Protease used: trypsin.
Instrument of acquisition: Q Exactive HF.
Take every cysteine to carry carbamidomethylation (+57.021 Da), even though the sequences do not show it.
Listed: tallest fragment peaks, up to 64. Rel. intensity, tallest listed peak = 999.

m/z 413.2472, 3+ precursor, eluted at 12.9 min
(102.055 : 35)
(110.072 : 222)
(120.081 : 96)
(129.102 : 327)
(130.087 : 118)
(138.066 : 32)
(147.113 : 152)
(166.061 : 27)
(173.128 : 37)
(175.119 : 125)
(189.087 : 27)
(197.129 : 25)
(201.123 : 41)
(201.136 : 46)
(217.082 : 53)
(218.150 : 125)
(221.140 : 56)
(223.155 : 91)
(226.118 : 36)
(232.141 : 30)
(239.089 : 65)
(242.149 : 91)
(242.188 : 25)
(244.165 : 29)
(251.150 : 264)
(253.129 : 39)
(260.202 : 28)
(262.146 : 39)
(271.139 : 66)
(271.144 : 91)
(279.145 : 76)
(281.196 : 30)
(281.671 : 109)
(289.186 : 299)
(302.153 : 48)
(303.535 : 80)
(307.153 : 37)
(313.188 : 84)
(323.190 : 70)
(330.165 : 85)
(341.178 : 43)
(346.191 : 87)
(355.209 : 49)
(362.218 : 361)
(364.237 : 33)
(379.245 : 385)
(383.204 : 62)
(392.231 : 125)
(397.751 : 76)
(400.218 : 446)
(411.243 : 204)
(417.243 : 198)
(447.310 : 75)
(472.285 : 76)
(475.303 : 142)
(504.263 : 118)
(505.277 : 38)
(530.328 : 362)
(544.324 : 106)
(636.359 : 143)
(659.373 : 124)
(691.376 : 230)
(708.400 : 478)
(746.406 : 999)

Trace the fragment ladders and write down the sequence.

A precursor at m/z 413.2472 with charge 3+ means a neutral mass of 1236.720 Da.

Start at 19.018 (water plus a proton) and follow the y series from the C-terminus:
y1 147.113: +128.095 = K
y2 218.150: +71.037 = A
y3 289.186: +71.036 = A
y4 417.243: +128.057 = Q
y5 530.328: +113.085 = L/I
y6 659.373: +129.045 = E
y7 746.406: +87.033 = S
Spacing between the final y ion and MH+: 491.32 = a gap, not read here

b series (read from the N-terminus; start 1.007, a proton):
b2 242.188: +241.181 = a gap that could be K + L/I
b3 379.245: +137.057 = H
b ion 708.400: +329.155 = a gap, not read here

Across the two ladders, b 379.245 to the complement of y 746.406: 113.08 = L/I

Putting the steps together: [241.181]HLSELQAAK. This is not a full sequence. I and L are not distinguished.

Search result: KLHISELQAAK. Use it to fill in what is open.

Gap 241.181 -> KL (241.179)
The whole peptide comes to 1236.719 Da, against 1236.720 measured.

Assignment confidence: almost certain, 99%
Fragment annotation: 147.113 -> y1, 218.150 -> y2, 289.186 -> y3, 417.243 -> y4, 530.328 -> y5, 659.373 -> y6, 746.406 -> y7, 242.188 -> b2, 379.245 -> b3, 708.400 -> b6, 411.243 -> b7 2+, 129.102 -> y1-H2O, 130.087 -> y1-NH3, 201.123 -> y2-NH3, 400.218 -> y4-NH3, 362.218 -> b3-NH3, 475.303 -> b4-NH3, 281.671 -> b5-NH3 2+, 691.376 -> b6-NH3, 346.191 -> b6-NH3 2+, 189.087 -> int(SE-CO), 217.082 -> int(SE), 223.155 -> int(LH-CO), 242.149 -> int(LQ), 251.150 -> int(LH), 271.139 -> int(QAA), 313.188 -> int(LQA), 330.165 -> int(ISE), 364.237 -> int(LHI), 102.055 -> immonium E, 110.072 -> immonium H